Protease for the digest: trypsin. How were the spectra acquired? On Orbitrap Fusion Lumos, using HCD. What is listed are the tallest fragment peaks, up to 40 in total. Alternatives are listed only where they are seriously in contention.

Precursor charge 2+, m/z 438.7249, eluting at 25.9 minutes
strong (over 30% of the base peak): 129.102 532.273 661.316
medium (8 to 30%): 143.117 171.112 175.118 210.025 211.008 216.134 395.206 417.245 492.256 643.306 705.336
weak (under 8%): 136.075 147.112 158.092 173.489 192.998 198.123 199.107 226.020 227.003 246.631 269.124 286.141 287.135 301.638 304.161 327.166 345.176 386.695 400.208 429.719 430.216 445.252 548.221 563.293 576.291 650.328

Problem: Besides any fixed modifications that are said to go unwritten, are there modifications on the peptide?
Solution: No reportable modification.

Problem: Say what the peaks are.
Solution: 661.316 = y(5) | 129.102 = y(1)-18 | 532.273 = y(4) | 395.206 = y(6)^2 | 216.134 = b(2) | 643.306 = y(5)-18 | 386.695 = y(6)-17^2 | 198.123 = b(2)-18 | 345.176 = b(3) | 199.107 = b(2)-17 | 327.166 = b(3)-18 | 430.216 = prec-17^2 | 301.638 = b(5)^2 | 429.719 = prec-18^2 | 147.112 = y(1)

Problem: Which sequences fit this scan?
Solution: SKEEQQK
Match confidence: good